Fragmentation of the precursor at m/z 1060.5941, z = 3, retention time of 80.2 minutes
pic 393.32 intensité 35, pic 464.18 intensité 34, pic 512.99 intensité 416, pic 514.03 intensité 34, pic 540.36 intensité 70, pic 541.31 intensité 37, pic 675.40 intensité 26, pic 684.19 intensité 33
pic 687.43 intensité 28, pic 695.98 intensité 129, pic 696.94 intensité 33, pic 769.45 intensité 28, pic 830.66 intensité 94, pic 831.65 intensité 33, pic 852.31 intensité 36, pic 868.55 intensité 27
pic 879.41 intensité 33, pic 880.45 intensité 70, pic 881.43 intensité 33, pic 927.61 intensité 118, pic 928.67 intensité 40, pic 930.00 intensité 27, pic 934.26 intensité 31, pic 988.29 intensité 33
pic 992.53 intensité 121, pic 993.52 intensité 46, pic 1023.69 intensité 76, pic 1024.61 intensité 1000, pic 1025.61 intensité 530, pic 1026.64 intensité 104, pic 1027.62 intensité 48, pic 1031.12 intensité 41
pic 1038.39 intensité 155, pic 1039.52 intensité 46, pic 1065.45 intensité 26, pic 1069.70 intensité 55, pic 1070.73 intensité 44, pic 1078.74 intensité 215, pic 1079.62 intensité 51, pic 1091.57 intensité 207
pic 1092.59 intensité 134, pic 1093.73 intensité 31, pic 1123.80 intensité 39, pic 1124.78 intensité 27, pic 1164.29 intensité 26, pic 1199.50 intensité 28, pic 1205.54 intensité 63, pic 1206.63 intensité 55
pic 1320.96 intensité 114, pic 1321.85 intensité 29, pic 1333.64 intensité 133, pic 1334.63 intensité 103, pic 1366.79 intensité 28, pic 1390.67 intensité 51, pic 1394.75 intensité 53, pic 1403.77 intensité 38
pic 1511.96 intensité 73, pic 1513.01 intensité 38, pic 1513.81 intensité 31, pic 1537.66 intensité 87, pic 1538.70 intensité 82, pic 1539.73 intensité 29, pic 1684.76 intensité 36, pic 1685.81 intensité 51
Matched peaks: 830.66: y3 +PK(tmt)K(tmt), 927.61: y4 +P, 1024.61: y5 +P, 512.99: y5^2, 1123.80: y6 +V, 1366.79: y8 +EN, 1320.96: y20^2, 393.32: b1 +(tmt)-Y, 540.36: b2 +F, 879.41: b6, 992.53: b7 +I, 1091.57: b8 +V, 1205.54: b9 +N, 1333.64: b10 +Q, 1390.67: b11 +G, 695.98: b11^2, 1537.66: b12 +F, 769.45: b12^2, 1684.76: b13 +F, 1078.74: b17^2, 831.65: y3 isotope, 928.67: y4 isotope, 993.52: b7 isotope, 1025.61: y5 isotope, 1092.59: b8 isotope, 1124.78: y6 isotope, 1206.63: b9 isotope, 1334.63: b10 isotope, 1538.70: b12 isotope
Peptide candidates:
1. (tmt)-YFPAGNIVNQGFFEENVPPPK(tmt)K(tmt), probability 0.99
Mods: a TMT 6/10/11-plex tag on the N-terminus, a TMT 6/10/11-plex tag on K21 and a TMT 6/10/11-plex tag on K22 | Error: +5.7 ppm | Intensity explained: 72% | Cleavages seen: 15 of 21 | Protein: Golgi-associated plant pathogenesis-related protein 1 (Glipr2, Q9CYL5) | Species: Mus musculus | Precursor neutral mass: 3178.760 Da

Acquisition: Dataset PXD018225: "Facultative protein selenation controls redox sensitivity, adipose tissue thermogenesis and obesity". The sample analysed here came from Mus musculus. Digestion protease: trypsin. Which instrument and fragmentation? LTQ Orbitrap Velos and CID. Fragment tolerance: 0.5 m/z.